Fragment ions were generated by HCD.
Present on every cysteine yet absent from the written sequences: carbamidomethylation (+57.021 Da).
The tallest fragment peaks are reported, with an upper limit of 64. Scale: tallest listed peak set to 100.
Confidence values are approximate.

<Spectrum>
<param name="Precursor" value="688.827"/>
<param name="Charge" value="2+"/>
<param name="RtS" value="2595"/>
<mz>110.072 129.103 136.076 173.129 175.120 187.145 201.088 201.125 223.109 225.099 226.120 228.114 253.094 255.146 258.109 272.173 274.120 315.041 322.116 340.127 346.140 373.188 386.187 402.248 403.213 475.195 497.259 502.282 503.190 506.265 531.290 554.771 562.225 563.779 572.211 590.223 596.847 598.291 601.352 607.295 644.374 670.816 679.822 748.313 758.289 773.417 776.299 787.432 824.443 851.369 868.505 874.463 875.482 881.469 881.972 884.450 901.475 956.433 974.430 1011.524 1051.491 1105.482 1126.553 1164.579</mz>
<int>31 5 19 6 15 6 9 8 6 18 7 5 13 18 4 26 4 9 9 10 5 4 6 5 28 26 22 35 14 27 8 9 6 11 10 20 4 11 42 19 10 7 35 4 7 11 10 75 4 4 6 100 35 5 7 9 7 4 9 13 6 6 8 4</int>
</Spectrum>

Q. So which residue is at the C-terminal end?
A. Arginine, symbol R.

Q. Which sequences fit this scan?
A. YSDHSWVVMPR
Certainty: 0.99

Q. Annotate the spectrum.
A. 110.07 immonium H | 136.08 immonium Y | 175.12 y1+ | 223.11 a2+ | 225.10 int. HS | 253.09 int. DH | 255.15 y2-NH3+ | 272.17 y2+ | 274.12 int. SW | 322.12 int. SDH-H2O | 340.13 int. SDH | 373.19 int. SWV | 386.19 y3-NH3+ | 403.21 y3+ | 475.20 a4+ | 497.26 y8-H2O++ | 502.28 y4+ | 503.19 b4+ | 506.27 y8++ | 554.77 y9-H2O++ | 562.23 a5+ | 563.78 y9++ | 572.21 b5-H2O+ | 590.22 b5+ | 598.29 y10-H2O++ | 601.35 y5+ | 607.30 y10++ | 679.82 precursor-H2O++ | 748.31 a6+ | 758.29 b6-H2O+ | 776.30 b6+ | 787.43 y6+ | 874.46 y7+ | 956.43 b8-H2O+ | 1011.52 y8+ | 1105.48 b9+ | 1126.55 y9+

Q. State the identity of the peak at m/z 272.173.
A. The peak at m/z 272.173 is y2+: the last 2 residues (PR), charge 1+.

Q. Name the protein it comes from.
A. Stromal interaction molecule 2 (STIM2, Q9P246), residues 459 to 469.

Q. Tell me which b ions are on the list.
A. b4, b5, b6 and b9.